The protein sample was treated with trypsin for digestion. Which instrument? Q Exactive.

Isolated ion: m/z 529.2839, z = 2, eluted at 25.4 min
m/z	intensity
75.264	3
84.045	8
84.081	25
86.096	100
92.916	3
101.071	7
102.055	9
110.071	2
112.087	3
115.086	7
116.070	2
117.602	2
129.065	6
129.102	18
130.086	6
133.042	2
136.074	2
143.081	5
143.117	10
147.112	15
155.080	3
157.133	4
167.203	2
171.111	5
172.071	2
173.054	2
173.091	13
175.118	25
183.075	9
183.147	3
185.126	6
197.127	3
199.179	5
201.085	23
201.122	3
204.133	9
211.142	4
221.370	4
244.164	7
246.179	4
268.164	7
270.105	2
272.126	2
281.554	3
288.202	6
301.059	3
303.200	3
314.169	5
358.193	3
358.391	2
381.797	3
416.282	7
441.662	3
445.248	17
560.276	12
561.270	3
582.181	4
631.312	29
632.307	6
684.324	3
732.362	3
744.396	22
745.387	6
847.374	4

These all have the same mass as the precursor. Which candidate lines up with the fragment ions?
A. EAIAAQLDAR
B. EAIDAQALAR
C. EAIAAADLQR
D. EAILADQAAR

The answer is D.

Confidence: very high, 99%
Peak labels: 84.045: imm E-H2O, 86.096: imm L/I, 101.071: imm Q, 102.055: a1, 112.087: imm R-NH3, 115.086: int. AA-CO, 143.081: int. AA, 157.133: int. AI-CO, 173.091: a2, 175.118: y1, 183.075: b2-H2O, 185.126: int. AI, 201.085: b2, 272.126: y5-NH3^2, 314.169: b3, 445.248: y4, 560.276: y5, 631.312: y6, 744.396: y7